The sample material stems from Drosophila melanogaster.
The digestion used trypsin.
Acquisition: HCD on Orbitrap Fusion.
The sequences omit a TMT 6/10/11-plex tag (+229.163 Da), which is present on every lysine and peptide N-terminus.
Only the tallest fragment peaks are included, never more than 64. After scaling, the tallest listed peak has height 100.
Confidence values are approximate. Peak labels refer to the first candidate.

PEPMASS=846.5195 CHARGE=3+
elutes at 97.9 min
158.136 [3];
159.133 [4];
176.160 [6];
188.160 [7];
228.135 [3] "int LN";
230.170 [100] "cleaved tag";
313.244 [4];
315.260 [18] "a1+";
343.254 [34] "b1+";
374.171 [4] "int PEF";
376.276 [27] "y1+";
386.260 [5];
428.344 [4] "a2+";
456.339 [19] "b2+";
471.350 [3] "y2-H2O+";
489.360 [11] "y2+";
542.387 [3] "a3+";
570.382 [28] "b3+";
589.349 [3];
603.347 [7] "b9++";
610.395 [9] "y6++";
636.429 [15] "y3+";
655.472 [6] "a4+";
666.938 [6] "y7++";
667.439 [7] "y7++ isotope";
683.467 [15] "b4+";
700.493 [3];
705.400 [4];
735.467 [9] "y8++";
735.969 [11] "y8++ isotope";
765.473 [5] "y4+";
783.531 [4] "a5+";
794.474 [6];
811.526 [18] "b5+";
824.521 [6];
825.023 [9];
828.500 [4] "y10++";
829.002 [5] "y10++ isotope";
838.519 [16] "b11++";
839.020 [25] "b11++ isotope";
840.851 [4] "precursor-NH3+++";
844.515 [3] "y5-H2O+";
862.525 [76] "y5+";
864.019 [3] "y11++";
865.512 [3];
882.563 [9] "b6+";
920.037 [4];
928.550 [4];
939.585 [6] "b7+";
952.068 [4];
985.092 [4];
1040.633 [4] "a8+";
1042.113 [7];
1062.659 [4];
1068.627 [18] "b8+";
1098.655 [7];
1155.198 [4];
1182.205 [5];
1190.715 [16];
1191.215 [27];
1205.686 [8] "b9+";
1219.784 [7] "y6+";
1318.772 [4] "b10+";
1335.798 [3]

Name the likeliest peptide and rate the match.
LLNLQAGEHLKPEFLK
Chance of being right: 0.99